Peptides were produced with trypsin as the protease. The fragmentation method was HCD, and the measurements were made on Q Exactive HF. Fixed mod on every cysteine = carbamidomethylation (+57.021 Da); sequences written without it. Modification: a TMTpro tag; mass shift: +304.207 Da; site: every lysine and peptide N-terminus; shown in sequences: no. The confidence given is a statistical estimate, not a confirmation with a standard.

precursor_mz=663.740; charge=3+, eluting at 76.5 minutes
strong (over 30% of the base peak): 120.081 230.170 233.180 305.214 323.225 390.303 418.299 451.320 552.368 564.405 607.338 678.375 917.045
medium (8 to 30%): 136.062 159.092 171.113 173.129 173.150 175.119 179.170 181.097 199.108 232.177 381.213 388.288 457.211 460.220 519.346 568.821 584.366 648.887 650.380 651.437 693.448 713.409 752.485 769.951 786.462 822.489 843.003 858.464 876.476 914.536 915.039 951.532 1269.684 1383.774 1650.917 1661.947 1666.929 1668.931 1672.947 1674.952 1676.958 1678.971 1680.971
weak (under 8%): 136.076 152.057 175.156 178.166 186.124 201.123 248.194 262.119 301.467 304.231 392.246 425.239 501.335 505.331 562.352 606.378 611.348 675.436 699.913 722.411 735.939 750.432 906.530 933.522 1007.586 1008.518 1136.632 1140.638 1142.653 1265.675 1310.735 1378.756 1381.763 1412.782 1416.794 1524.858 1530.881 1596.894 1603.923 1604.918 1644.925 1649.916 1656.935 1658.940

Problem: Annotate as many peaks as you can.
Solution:
451.320	y1 +K
564.405	y2 +I
693.448	y3 +E
822.489	y4 +E
951.532	y5 +E
392.246	b1 +S
606.378	b3 +TL
584.366	b5(2+) +KE
648.887	b6(2+) +E
713.409	b7(2+) +E
769.951	b8(2+) +I
675.436	y3-H2O
933.522	y5-H2O
305.214	tag ion

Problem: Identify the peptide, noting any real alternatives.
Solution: STLKEEEIK
Match confidence: 98%

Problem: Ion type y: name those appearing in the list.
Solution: y1, y2, y3, y4 and y5.

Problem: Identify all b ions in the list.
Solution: b1, b3, b5, b6, b7 and b8.

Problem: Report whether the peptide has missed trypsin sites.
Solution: The sequence shows 1: after K4.